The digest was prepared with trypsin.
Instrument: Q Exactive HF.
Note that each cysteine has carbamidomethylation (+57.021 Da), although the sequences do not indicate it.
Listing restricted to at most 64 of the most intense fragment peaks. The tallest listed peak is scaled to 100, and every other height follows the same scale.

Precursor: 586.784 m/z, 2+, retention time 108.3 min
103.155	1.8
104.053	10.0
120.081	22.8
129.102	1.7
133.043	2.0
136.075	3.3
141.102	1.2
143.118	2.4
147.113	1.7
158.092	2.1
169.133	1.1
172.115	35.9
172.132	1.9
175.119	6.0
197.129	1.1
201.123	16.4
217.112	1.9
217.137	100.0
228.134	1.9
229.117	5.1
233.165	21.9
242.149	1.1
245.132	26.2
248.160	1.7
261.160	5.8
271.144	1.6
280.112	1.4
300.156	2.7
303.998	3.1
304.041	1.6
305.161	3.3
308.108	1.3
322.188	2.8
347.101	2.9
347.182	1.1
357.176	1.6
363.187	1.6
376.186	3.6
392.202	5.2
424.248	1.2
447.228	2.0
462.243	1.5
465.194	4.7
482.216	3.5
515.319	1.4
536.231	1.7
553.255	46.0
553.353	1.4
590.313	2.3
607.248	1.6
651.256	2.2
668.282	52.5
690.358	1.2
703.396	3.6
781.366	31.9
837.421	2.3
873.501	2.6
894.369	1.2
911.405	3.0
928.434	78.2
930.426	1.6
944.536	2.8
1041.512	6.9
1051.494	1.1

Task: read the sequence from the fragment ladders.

The precursor appears at m/z 586.784 with charge 2+; its neutral mass is 1171.553 Da.

y series, reading in from the C-terminus, initial value water plus a proton (19.018):
y1 175.119: +156.101 = R
y2 322.188: +147.069 = F
y3 482.216: +160.028 = C(+57.02)
y4 553.255: +71.039 = A
y5 668.282: +115.027 = D
y6 781.366: +113.084 = L/I
y7 928.434: +147.068 = F
y8 1041.512: +113.078 = L/I
Gap between the last y ion and the whole peptide (MH+): 131.05 = M

In the b series, reading runs from the N-terminus and begins at a proton (1.007):
b2 245.132: +244.125 = perhaps F + P, or L/I + M (order unknown)
b3 392.202: +147.070 = F

For the matched peptide, MIFIDACFR, the calculated mass is 1171.552 Da. The masses do not tell L from I, so that choice is not read from the ladders.

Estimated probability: 0.99
Annotated peaks: 217.137 a2 | 928.434 y7 | 668.282 y5 | 553.255 y4 | 781.366 y6 | 245.132 b2 | 120.081 immonium F | 233.165 internal IF-CO | 104.053 immonium M | 1041.512 y8 | 175.119 y1 | 261.160 internal IF | 392.202 b3 | 465.194 y3-NH3 | 376.186 internal FID | 482.216 y3 | 305.161 y2-NH3 | 911.405 y7-NH3 | 347.101 internal DAC | 322.188 y2 | 651.256 y5-NH3 | 158.092 y1-NH3 | 133.043 immonium C(cam) | 536.231 y4-NH3 | 280.112 internal CF-CO | 308.108 internal CF
Further peaks fit a co-eluting peptide: DIAGILNIDTK (2+), giving 147.113 y1 | 229.117 b2 | 248.160 y2 | 300.156 b3 | 357.176 b4 | 363.187 y3 | 590.313 y5 | 703.396 y6 | 873.501 y8 | 944.536 y9